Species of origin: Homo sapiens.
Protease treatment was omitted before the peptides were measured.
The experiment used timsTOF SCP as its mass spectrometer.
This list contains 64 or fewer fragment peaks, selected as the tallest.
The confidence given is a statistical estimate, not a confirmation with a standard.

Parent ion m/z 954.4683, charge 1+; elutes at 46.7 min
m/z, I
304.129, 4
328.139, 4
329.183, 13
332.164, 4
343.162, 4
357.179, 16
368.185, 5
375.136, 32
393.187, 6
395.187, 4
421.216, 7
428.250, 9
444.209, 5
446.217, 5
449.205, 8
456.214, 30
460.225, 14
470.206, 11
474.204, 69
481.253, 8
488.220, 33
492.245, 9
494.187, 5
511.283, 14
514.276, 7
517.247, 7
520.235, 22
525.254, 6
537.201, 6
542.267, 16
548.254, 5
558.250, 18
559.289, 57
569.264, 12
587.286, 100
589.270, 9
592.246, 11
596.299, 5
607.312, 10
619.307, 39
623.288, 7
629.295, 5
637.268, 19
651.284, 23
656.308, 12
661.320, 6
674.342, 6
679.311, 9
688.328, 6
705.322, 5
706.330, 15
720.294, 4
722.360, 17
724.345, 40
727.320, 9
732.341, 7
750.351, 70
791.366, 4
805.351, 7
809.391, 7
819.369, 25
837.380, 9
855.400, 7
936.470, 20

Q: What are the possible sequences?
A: VMAGDIYSV
Confidence: 0.99

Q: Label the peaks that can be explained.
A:
b6: 587.286
b7: 750.351
b5: 474.204
a6: 559.289
y7: 724.345
int. MAGD: 375.136
b8-H2O: 819.369
precursor-H2O: 936.470
a7: 722.360
int. AGDI: 357.179
y7-H2O: 706.330
b6-H2O: 569.264
b8: 837.380
y4: 481.253
int. GDIY: 449.205
a8: 809.391
y8: 855.400
b7-H2O: 732.341
y5: 596.299
y3: 368.185